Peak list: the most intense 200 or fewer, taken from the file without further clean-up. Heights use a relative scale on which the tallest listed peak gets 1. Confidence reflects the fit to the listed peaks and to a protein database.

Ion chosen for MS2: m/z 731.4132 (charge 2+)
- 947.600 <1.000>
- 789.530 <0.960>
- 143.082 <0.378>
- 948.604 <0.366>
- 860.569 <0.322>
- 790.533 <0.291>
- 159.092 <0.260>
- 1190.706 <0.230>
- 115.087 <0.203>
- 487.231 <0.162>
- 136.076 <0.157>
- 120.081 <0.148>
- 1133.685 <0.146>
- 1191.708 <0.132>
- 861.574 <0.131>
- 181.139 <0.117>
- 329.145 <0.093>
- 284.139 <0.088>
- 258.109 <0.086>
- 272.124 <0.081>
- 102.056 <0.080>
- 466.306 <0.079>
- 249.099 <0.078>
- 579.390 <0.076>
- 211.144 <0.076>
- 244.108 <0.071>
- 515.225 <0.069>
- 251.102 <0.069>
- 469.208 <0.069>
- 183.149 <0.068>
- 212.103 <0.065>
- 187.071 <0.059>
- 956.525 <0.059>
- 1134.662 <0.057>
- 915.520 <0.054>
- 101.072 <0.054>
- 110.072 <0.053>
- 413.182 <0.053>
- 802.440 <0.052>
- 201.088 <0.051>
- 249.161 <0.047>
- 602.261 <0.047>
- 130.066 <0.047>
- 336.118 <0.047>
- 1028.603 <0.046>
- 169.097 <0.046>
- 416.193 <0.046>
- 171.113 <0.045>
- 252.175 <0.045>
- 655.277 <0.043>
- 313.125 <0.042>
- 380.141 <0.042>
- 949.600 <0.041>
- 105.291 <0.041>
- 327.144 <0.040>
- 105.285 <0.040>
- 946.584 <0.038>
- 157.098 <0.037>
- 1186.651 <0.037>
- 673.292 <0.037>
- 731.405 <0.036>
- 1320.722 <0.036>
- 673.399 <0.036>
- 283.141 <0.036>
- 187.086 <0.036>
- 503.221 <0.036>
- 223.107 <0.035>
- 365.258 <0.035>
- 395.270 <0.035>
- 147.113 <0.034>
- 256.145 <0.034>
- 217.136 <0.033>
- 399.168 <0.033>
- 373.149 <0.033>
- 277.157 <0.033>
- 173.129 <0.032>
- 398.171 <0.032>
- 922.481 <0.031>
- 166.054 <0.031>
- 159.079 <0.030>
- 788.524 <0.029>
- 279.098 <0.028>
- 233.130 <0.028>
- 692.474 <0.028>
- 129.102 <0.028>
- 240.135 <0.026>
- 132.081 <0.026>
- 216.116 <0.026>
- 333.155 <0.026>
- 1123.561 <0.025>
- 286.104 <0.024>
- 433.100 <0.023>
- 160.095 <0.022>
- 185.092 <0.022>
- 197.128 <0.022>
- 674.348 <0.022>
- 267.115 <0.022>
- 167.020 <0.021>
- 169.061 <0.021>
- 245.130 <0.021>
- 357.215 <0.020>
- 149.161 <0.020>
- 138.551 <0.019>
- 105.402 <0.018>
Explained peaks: immonium E at 102.06; a2 at 115.09; b2 at 143.08; immonium W at 159.09; immonium W iso1 at 160.10; int. EG-H2O at 169.06; int. AP at 169.10; y1 at 181.14; int. PI-CO at 183.15; int. EG at 187.07; int. AE at 201.09; int. PI at 211.14; int. GW at 244.11; y2 at 252.18; int. AEG at 258.11; b3 at 272.12; b4 at 329.15; y3 at 365.26; int. EGW at 373.15; y7^2 at 395.27; y4 at 466.31; a5 at 487.23; b5 at 515.23; y5 at 579.39; b6 at 602.26; b7-H2O at 655.28; b7 at 673.29; y6 at 692.47; y7 at 789.53; y7 iso1 at 790.53; y8 at 860.57; y8 iso1 at 861.57; y9 at 947.60; y9 iso1 at 948.60; y9 iso2 at 949.60; y10 at 1133.69; y11 at 1190.71; y11 iso1 at 1191.71
Possible peptides:
#1 AAEGWSAPILTLAR(+6.02) [99%]
Elemental formula: C60[13C]6H106N18O19
Precursor mass error: +2.4 ppm
Matched intensity: 69%
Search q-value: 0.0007
Species: Homo sapiens
Observed mass: 1460.812 Da
Residues the ladder does not order: none

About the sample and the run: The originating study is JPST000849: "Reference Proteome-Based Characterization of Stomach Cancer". The sample was obtained from Homo sapiens. Conditions of this sample: strain: SNU-1; material: cells; health: stomach cancer; fraction: fraction 7. The protease used was trypsin. Instrument: Q Exactive (fragmentation by HCD).